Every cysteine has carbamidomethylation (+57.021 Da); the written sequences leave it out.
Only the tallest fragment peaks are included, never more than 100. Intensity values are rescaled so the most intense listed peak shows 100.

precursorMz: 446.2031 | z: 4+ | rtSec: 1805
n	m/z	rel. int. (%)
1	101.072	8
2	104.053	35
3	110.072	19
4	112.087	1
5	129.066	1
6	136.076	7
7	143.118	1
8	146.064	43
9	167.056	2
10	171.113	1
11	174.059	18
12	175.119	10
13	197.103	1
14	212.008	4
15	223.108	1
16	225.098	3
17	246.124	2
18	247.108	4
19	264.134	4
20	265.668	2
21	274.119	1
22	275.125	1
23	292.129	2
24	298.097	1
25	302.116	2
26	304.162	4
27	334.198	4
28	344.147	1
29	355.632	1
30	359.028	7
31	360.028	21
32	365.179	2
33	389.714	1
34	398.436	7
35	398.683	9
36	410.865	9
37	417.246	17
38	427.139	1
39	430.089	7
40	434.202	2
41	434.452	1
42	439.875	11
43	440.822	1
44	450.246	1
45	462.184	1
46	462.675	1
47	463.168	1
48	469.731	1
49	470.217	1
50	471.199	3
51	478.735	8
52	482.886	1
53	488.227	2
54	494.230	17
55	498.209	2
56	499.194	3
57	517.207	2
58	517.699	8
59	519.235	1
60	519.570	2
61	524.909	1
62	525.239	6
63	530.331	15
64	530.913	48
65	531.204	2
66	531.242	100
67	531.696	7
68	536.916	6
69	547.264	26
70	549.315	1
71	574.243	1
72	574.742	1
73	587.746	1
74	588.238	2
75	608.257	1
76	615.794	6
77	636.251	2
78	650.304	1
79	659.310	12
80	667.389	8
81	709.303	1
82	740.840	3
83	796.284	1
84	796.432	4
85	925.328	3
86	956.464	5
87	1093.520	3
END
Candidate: (+42.01)-MQYSHHCEHLLER
Confidence: 99%
Elemental formula: C75H112N24O23S2
Precursor mass error: +3.3 ppm
Share of listed intensity explained: 53%
Backbone bonds with an ion: 12 of 12
Protein match: Myoneurin (MYNN, Q9NPC7)
Residues: 1-13
Taxon: Homo sapiens
Residues the ladder does not order: none
Peak labels:
101.072 Imm-Q
104.053 Imm-M
110.072 Imm-H
112.087 Imm-R-NH3
136.076 Imm-Y
146.064 a1+
174.059 b1+
175.119 y1+
197.103 internal SH-CO
225.098 internal SH
264.134 internal QY-CO
265.668 y4++
274.119 a2+
275.125 internal HH
292.129 internal QY
298.097 internal HC
302.116 b2+
304.162 y2+
334.198 y5++
365.179 y8+++
389.714 y6-H2O++
410.865 y9+++
417.246 y3+
427.139 internal HCE
439.875 y10+++
469.731 y7-H2O++
470.217 y7-NH3++
478.735 y7++
494.230 y11+++
530.331 y4+
536.916 y12+++
547.264 y8++
615.794 y9++
650.304 y10-H2O++
659.310 y10++
667.389 y5+
740.840 y11++
796.432 y6+
956.464 y7+
1093.520 y8+

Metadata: The sample is from Homo sapiens. The protease used was trypsin. MS/MS fragmentation: HCD.